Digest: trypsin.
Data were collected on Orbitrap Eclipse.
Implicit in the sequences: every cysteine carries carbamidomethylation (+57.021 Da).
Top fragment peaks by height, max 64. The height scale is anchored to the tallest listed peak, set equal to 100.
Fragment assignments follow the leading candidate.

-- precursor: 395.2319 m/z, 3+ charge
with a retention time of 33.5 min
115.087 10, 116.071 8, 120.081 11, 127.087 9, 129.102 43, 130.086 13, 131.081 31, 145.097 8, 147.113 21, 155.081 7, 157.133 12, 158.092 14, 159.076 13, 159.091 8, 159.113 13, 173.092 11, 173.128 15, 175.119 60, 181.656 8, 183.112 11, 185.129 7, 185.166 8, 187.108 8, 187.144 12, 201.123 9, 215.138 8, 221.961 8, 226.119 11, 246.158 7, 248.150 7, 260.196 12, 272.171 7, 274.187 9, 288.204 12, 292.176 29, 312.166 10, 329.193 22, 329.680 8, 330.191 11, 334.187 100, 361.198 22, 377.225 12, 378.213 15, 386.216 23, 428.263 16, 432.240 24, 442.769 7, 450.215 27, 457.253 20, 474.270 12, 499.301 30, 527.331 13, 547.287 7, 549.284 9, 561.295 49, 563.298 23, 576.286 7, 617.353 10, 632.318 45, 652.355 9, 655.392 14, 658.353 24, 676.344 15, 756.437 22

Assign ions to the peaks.
- 157.133: a2+
- 158.092: y1-NH3+
- 175.119: y1+
- 185.129: b2+
- 272.171: y2+
- 312.166: y3-NH3+
- 329.193: y3+
- 428.263: y4+
- 442.769: y8++
- 527.331: y5+
- 655.392: y6+

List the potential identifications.
LADKTQVVGPR (0.99)

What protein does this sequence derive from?
Deoxyguanosinetriphosphate triphosphohydrolase-like protein (dgt, P9WNY7), residues 54 to 64.

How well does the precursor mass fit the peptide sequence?
The computed m/z is 395.2313; the error is therefore +1.5 ppm.